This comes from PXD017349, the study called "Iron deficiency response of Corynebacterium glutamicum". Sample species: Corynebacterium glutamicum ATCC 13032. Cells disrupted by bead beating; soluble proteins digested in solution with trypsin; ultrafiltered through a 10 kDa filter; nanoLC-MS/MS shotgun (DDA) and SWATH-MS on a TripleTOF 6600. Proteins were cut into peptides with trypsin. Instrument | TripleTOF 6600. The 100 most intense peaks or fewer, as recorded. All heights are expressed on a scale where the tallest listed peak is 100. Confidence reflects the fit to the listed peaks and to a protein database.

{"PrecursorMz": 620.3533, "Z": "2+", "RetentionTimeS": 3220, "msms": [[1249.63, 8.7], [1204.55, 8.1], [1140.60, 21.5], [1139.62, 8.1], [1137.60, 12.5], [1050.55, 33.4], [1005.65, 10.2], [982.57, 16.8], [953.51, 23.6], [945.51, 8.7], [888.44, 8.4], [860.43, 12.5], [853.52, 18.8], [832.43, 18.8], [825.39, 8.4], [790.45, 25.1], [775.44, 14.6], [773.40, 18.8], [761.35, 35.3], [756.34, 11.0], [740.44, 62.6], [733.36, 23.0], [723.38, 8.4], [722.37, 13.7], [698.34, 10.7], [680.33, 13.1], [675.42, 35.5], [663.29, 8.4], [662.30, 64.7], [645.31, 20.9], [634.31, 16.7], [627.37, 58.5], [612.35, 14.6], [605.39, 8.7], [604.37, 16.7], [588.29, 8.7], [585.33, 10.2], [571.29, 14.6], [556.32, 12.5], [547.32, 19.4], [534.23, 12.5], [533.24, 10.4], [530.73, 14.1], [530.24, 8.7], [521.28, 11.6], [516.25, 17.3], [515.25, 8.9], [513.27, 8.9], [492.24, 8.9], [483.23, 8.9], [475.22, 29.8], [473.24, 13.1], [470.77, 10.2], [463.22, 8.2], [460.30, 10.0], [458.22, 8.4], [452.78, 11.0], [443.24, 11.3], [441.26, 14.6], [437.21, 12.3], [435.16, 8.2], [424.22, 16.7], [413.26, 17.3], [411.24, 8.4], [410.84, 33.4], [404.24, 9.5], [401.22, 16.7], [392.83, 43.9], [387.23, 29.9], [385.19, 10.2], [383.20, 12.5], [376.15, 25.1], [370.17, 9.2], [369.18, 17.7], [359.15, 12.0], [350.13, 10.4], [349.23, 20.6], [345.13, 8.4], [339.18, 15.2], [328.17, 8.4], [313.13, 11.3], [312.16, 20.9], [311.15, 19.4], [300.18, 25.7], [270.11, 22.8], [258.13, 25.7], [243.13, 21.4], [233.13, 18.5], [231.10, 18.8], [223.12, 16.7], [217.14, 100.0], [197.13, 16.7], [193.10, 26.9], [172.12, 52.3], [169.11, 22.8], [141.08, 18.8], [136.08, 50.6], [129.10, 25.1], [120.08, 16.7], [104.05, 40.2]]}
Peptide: VGTEILGNRPLA
Confidence: 90%
Molecular formula: C54H94N16O17
Monoisotopic mass: 1238.6983 Da
Mass error: -5.0 ppm
Intensity explained: 11%
Backbone bonds with an ion: 5 of 11
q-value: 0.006
Neutral mass: 1238.692 Da
Stretches of unproven order: V1-T3, G7-R9, P10-A12
Fragment annotation:
* 627.37 = y6
* 740.44 = y7
* 853.52 = y8
* 982.57 = y9
* 470.77 = b9(2+)
* 369.18 = b4-H2O
* 129.10 = a2
Apparently also in the isolation window: MLEGYMSPYDATVTRK, charge 3, m/z 621.30; its peaks: y6 675.42, y7 790.45, y8 953.51, y9 1050.55, y10 1137.60